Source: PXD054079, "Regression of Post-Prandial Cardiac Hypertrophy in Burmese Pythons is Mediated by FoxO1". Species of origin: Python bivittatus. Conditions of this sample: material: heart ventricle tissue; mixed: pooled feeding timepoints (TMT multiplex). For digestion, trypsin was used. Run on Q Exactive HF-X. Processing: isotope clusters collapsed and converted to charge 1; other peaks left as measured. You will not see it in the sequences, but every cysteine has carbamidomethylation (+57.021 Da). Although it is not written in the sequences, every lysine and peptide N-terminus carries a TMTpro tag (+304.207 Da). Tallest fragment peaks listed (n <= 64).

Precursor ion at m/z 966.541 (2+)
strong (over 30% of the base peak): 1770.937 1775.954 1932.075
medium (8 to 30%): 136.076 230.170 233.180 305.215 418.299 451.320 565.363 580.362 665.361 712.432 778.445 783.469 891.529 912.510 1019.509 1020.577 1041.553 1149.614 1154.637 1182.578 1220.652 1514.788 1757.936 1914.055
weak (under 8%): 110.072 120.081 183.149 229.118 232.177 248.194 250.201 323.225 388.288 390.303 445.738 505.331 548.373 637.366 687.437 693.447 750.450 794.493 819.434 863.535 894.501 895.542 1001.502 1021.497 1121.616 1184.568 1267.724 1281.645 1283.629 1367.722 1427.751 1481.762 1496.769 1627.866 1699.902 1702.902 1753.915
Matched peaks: parent (1932.075) | y1 (451.320) | b1 (418.299) | b7 (1149.614) | b5 (891.529) | b4 (778.445) | b8 (1220.652) | y2 (565.363) | b6 (1020.577) | tag ion (305.215) | y4 (783.469) | y3 (712.432) | b3 (665.361) | y6 (1041.553) | y10 (1514.788) | y5 (912.510) | y7 (1154.637) | b2 (505.331) | b9 (1367.722) | b10 (1481.762) | a1 (390.303) | immonium F (120.081) | a4 (750.450) | y9 (1427.751) | y8 (1267.724) | y10-H2O (1496.769) | a5 (863.535) | a3 (637.366) | a7 (1121.616) | y5-H2O (894.501)
Potential peptides:
#1 LSCLLEEAFNK: very strong
Modified residues: only the fixed ones
Formula: C74[13C]14H144N16[15N]4O25S
Theoretical neutral mass: 1931.0683 Da
Intensity explained: 63%
Bond coverage: 10 of 10
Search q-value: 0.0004
Order not shown by the fragments: none